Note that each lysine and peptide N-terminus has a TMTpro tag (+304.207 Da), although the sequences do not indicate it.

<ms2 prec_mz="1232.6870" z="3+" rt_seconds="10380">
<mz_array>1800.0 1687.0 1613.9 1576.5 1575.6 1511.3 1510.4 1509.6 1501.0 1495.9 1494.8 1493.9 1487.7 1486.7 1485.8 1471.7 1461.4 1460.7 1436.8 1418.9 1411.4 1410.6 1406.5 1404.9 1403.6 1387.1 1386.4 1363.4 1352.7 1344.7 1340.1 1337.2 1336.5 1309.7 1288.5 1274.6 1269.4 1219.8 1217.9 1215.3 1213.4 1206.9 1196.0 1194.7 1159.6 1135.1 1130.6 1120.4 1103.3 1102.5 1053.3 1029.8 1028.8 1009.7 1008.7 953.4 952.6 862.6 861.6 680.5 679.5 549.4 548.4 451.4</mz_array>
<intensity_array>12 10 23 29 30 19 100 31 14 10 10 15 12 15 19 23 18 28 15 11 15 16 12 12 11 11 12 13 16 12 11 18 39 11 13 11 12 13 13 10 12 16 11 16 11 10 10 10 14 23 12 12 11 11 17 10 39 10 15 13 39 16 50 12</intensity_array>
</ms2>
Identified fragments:
ion	m/z
y1	451.4
y2	548.4
y3	679.5
y10	1436.8
y11	1493.9
b12	1485.8
b17(2+)	1028.8
b18(2+)	1102.5
b26(2+)	1509.6
b19(2+) or a9	1130.6
b24(2+) or y23-18(2+)	1410.6
y2+i	549.4
y3+i	680.5
b12+i	1486.7
y11+i	1494.8
Best hit: GLIDGVVEADLVEALQEFGPISYVVVMPK
Posterior probability: 90%
PTMs: only the fixed ones
Calculated mass: 3695.0393 Da
Precursor error: -0.0 ppm
Intensity explained: 26%
Cleavages seen: 7 of 28
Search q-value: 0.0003
From protein: Heterogeneous nuclear ribonucleoprotein L (HNRNPL, P14866)
Location: 108-136
Taxon: Homo sapiens
Neutral mass: 3695.039 Da

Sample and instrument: Taxonomy: Homo sapiens. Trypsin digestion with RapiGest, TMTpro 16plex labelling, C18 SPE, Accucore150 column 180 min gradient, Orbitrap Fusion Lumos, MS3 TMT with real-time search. Sample details: strain: HEK293T; material: cultured cells; extract: AHA-labelled newly synthesized proteins, streptavidin enrichment. The peptides result from digestion with trypsin. MS/MS on Orbitrap Fusion Lumos, fragmentation by CID. Fragments were measured at unit resolution, so match them within 0.5 m/z.